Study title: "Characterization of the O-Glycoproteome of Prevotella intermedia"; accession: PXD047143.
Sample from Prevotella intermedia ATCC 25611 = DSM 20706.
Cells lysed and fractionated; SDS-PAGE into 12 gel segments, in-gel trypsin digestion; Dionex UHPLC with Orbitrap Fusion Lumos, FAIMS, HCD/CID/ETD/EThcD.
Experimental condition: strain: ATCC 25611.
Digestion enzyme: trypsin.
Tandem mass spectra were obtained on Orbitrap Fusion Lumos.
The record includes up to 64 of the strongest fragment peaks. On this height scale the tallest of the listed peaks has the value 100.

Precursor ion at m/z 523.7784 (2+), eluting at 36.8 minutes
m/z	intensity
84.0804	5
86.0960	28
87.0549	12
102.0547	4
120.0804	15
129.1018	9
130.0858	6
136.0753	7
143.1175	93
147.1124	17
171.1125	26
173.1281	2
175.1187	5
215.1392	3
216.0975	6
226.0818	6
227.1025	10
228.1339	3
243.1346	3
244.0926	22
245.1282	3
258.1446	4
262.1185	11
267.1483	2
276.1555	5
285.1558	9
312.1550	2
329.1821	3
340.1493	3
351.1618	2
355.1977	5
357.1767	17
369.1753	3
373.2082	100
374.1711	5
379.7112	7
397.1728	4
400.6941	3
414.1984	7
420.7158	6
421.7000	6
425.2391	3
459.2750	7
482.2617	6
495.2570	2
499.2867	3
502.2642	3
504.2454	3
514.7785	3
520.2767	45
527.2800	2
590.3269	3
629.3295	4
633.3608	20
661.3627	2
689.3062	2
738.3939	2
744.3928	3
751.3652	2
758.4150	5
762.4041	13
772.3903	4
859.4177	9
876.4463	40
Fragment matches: 147.1124 y1 | 276.1555 y2 | 373.2082 y3 | 520.2767 y4 | 633.3608 y5 | 762.4041 y6 | 876.4463 y7 | 171.1125 b2 | 285.1558 b3 | 414.1984 b4 | 527.2800 b5 | 129.1018 y1-H2O | 130.0858 y1-NH3 | 258.1446 y2-H2O | 355.1977 y3-H2O | 502.2642 y4-H2O | 744.3928 y6-H2O | 859.4177 y7-NH3 | 267.1483 b3-H2O | 397.1728 b4-NH3 | 143.1175 a2 | 499.2867 a5 | 514.7785 prec-H2O 2+ | 215.1392 internal-EL-CO | 216.0975 internal-NE-CO | 226.0818 internal-NE-H2O | 227.1025 internal-PE | 228.1339 internal-LN | 243.1346 internal-EL | 244.0926 internal-NE | 245.1282 internal-FP | 357.1767 internal-LNE | 374.1711 internal-FPE | 504.2454 internal-NELF | 84.0804 imm(K-NH3) | 86.0960 imm(L/I) | 87.0549 imm(N) | 102.0547 imm(E) | 120.0804 imm(F)
Assignment: GLNELFPEK 99%
Modified residues: none
Error: -2.1 ppm
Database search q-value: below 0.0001
Observed mass: 1045.542 Da